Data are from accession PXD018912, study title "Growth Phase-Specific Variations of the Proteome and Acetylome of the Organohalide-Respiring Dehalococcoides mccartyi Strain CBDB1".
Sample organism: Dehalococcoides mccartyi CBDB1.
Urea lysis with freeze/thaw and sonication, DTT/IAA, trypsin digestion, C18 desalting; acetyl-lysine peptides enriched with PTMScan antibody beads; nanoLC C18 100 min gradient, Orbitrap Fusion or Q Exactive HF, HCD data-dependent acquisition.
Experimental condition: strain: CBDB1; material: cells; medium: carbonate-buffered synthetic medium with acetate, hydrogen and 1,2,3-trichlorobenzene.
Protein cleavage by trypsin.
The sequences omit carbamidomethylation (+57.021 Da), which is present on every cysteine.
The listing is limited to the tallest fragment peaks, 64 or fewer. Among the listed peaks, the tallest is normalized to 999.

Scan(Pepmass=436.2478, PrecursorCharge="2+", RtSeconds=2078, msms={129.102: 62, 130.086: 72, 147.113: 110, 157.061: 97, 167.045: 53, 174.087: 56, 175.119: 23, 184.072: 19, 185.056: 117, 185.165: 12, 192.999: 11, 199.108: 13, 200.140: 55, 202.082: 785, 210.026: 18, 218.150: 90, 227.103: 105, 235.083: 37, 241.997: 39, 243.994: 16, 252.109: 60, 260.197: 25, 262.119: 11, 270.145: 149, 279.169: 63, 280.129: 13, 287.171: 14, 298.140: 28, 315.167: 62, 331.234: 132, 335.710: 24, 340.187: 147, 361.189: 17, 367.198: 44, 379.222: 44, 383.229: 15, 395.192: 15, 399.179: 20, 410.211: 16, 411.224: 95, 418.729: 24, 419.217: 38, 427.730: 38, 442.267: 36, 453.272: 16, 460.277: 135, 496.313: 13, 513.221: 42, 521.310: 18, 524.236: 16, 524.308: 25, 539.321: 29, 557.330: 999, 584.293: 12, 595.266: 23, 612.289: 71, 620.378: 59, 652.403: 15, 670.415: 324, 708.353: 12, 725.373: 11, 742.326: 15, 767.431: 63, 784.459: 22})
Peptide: SNLPELAK (prob. 0.99)
Chemical formula: C38H66N10O13; Precursor mass error: -0.0 ppm; Backbone bonds with an ion: 7 of 7; Source protein: 3-isopropylmalate dehydratase small subunit (leuD, A0A916KLY0); Organism: Dehalococcoides mccartyi; Measured neutral mass: 870.481 Da
Explained peaks:
y1-H2O 129.102
y1-NH3 130.086
y1 147.113
a2 174.087
b2-H2O 184.072
b2-NH3 185.056
internal PE-CO 199.108
y2-H2O 200.140
b2 202.082
y2 218.150
internal PE 227.103
y5²⁺ 279.169
a3 287.171
b3-NH3 298.140
b3 315.167
y3 331.234
y6²⁺ 335.710
internal LPE 340.187
b4-NH3 395.192
internal PELA 411.224
precursor-NH3²⁺ 427.730
y4-H2O 442.267
internal LPEL 453.272
y4 460.277
b5-NH3 524.236
y5-H2O 539.321
y5 557.330
y6-H2O 652.403
y6 670.415
b7-NH3 708.353
y7-NH3 767.431
y7 784.459